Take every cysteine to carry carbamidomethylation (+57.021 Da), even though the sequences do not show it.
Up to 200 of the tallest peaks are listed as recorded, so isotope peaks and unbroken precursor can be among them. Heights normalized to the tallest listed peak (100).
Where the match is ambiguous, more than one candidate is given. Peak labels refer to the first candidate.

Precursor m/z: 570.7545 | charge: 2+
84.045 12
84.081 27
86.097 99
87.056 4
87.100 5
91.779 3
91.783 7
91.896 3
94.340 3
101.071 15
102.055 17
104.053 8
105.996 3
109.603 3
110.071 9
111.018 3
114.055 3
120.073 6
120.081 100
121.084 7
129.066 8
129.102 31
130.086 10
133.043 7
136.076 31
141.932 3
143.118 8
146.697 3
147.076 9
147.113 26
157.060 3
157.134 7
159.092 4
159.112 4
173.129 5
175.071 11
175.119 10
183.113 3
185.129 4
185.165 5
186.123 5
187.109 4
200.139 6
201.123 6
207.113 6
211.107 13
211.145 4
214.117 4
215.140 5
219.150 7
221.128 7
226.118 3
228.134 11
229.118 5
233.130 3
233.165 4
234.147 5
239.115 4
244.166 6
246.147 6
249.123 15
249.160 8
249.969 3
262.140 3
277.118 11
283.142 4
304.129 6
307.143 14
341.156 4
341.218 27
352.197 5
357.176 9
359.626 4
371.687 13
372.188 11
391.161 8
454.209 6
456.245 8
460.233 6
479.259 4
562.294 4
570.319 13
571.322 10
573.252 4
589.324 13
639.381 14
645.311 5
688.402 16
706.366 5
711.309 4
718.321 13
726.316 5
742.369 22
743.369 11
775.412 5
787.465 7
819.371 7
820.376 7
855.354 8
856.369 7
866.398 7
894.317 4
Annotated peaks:
ion	m/z
y1 +K	147.113
y2 +C	307.143
y3 +F	454.209
y5 +YT	718.321
y6 +T	819.371
b2 +SS	175.071
y1-H2O	129.102
y1-NH3	130.086
b2-H2O	157.060
b3-H2O	304.129
a2	147.076
immonium K-NH3	84.081
immonium F	120.081
immonium C(cam)	133.043
immonium Y	136.076
immonium F isotope	121.084
y6 isotope	820.376
Suggested sequence: SSFTYTFCK
Estimated probability: 99%
Mods: only the fixed ones | Formula: C52H73N11O16S | Share of listed intensity explained: 31% | Taxon: Mus musculus | Residues the ladder does not order: Y5-T6

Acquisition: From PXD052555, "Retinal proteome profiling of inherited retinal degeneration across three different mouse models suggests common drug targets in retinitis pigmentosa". The sample was obtained from Mus musculus. Frozen retinas ground in liquid nitrogen, lysed in SDC buffer, reduced with TCEP, alkylated with chloroacetamide, digested with Lys-C and trypsin, desalted on C18; label-free DDA LC-MS/MS on Q Exactive, MaxQuant/MaxLFQ quantification. Conditions of this sample: material: retina; genotype: Pde6b rd10 homozygous; health: retinitis pigmentosa model; time: postnatal day 38; setting: dark rearing to postnatal day 28, then cyclic light rearing for 9 days; sex: male. Peptides were generated by digestion with trypsin. Peptides were fragmented with HCD and the spectra were recorded on Q Exactive.